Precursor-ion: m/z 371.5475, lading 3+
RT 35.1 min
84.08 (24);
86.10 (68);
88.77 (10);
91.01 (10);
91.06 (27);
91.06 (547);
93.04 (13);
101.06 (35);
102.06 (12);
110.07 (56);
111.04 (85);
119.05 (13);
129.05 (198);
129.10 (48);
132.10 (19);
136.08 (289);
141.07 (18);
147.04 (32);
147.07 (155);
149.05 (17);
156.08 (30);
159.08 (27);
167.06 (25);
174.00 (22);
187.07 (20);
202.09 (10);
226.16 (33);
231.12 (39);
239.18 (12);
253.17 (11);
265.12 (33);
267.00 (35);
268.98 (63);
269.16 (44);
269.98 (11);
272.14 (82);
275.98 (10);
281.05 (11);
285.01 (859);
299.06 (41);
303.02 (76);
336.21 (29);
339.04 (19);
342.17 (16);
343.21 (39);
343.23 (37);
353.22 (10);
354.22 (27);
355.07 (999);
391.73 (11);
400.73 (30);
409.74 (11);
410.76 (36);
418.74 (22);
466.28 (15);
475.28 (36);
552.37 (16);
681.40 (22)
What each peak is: 132.10 [y1], 269.16 [y2], 354.22 [y6 2+], 410.76 [y7 2+], 475.28 [y8 2+], 466.28 [y8-H2O 2+], 265.12 [a2], 84.08 [immonium K-NH3], 86.10 [immonium L/I], 102.06 [immonium E], 110.07 [immonium H], 136.08 [immonium Y]
Best candidate: YEIRPGKHL [0.90]
Mods: none
Error: +6.1 ppm
Bonds covered: 5 of 8
Measured neutral mass: 1111.621 Da
Order not fixed by the main ion series: R4-K7

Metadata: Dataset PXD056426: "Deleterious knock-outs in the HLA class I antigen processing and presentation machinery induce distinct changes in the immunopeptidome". Biological source: Homo sapiens. Sample details: strain: HAP1; material: cultured cells; extract: HLA class I immunopeptides (W6/32 immunoprecipitation). The analysis was done without digesting the sample with a protease. Tandem mass spectra were obtained on Q Exactive HF by means of HCD fragmentation.